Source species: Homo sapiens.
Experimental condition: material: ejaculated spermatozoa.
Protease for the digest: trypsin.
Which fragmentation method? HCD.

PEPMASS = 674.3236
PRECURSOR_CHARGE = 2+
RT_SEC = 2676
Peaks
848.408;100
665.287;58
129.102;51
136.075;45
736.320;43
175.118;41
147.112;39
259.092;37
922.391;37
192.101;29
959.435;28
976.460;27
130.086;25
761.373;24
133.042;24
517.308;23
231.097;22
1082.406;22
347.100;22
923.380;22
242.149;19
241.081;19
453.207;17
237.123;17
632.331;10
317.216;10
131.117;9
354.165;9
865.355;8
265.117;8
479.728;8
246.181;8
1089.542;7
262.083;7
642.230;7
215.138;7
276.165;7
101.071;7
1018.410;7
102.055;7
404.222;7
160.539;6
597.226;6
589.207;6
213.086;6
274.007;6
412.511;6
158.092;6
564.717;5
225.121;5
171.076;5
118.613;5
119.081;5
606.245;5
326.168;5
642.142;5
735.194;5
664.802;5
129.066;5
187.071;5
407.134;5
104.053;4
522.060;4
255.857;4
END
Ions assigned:
m/z 101.071: immonium Q
m/z 102.055: a1
m/z 158.092: y1-NH3
m/z 175.118: y1
m/z 231.097: a2
m/z 241.081: b2-H2O
m/z 259.092: b2
m/z 276.165: y2
m/z 354.165: b3-H2O
m/z 404.222: y3
m/z 479.728: y8-H2O++
m/z 517.308: y4
m/z 632.331: y5
m/z 761.373: y6
m/z 848.408: y7
m/z 959.435: y8-NH3
m/z 976.460: y8
m/z 1089.542: y9
Ranked matches: {"EELQSEDLQTR": "99%"}
Mods: none; Calculated mass: 1346.6314 Da; Cleavages seen: 9 of 10; Source protein: Radial spoke head 14 homolog (RSPH14, Q9UHP6); Location: 33-43; Stretches of unproven order: none